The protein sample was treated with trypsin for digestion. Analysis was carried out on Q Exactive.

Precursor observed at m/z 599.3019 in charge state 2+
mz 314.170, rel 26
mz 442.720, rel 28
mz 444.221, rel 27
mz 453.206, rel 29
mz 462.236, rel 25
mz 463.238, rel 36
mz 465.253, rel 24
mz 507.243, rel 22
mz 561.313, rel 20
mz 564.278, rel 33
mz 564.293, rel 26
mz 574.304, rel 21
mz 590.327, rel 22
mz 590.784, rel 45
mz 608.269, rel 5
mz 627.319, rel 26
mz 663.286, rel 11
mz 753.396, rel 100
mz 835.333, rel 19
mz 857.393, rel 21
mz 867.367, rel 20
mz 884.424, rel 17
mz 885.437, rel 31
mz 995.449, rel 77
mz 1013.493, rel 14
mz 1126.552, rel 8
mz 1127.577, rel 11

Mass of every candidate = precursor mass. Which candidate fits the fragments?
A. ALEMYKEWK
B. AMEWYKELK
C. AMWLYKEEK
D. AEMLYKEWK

A
Ion matches (b and y): 10 for A, 1 for B, 1 for C and 5 for D.

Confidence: 99%
Assignments: 314.170 b3, 442.720 y6++, 444.221 y3-H2O, 462.236 y3, 507.243 y7++, 590.327 y4, 590.784 precursor-NH3++, 608.269 b5, 753.396 y5, 884.424 y6, 995.449 y7-H2O, 1013.493 y7, 1126.552 y8